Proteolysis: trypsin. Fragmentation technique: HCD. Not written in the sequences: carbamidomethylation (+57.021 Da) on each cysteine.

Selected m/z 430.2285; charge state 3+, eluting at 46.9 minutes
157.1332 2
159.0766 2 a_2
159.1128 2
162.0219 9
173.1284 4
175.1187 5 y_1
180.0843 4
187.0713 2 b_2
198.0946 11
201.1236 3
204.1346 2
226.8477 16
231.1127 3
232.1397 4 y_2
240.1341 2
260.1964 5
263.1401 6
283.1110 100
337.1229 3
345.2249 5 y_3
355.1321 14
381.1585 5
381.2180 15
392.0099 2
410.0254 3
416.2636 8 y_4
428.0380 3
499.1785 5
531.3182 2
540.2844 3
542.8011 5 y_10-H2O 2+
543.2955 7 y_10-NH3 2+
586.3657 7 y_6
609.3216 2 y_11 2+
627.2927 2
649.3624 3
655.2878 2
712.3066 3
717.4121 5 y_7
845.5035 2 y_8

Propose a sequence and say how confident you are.
ADQEKMGLALGR (0.99)